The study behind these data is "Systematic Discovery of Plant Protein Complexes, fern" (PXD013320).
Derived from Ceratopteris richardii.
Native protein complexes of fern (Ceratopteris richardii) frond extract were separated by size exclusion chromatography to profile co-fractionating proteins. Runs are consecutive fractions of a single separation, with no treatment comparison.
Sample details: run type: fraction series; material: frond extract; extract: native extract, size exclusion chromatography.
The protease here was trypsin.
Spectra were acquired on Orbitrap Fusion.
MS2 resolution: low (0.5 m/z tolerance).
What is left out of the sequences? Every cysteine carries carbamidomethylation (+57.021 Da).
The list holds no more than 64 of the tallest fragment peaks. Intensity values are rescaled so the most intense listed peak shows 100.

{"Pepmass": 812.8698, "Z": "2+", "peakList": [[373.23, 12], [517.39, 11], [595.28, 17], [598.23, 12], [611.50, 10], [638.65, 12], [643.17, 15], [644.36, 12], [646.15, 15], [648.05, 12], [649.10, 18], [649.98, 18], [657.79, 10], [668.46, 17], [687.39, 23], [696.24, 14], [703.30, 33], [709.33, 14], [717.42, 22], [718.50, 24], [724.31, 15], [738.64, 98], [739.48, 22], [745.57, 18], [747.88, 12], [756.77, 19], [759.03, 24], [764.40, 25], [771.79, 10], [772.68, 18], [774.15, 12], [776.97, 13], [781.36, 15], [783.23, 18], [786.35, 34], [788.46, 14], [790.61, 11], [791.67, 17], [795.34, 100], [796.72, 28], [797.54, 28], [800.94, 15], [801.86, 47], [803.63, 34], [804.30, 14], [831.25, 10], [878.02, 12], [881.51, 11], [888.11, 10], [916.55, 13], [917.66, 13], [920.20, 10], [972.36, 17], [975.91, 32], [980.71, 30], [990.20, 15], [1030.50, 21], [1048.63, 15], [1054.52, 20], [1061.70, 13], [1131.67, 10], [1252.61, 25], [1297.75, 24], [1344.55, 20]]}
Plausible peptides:
- DSGIGSQGITNSINMM | possible
Neutral mass: 1623.725 Da
Ions assigned:
595.28: y5
709.33: y6 +N
980.71: y9 +GIT
1252.61: y12 +GSQ
373.23: b4
517.39: b6 +GS
916.55: b10
1030.50: b11 +N
1344.55: b14 +SIN
803.63: precursor-H2O 2+